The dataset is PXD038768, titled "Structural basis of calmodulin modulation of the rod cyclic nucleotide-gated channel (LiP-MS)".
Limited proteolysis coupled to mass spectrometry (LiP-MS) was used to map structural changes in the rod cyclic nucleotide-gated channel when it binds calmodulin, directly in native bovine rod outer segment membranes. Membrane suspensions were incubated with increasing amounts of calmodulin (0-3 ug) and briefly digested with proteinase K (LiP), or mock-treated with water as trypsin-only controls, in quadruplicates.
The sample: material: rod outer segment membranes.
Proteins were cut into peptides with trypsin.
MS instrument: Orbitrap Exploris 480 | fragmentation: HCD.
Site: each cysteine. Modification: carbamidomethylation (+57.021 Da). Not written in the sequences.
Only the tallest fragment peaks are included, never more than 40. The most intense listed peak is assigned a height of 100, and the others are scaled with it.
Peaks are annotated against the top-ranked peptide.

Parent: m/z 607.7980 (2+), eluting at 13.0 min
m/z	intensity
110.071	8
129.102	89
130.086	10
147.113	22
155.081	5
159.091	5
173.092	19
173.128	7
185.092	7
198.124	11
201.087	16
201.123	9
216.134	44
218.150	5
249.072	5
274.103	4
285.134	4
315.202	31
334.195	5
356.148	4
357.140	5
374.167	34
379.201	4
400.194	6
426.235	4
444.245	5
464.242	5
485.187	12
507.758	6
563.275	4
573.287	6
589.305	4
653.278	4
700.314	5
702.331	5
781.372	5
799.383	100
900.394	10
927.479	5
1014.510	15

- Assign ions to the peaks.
  147.113 y1, 218.150 y2, 315.202 y3, 444.245 y4, 573.287 y5, 702.331 y6, 799.383 y7, 400.194 y7(2+), 927.479 y8, 464.242 y8(2+), 1014.510 y9, 507.758 y9(2+), 201.087 b2, 900.394 b8, 129.102 y1-H2O, 130.086 y1-NH3, 201.123 y2-NH3, 426.235 y4-H2O, 781.372 y7-H2O, 563.275 y10-H2O(2+), 173.092 a2, 198.124 int(SK-H2O), 216.134 int(SK), 356.148 int(PEE), 485.187 int(PEEE), 653.278 int(PEEEPA)

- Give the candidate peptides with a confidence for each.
  AESKPEEEPAK [99%]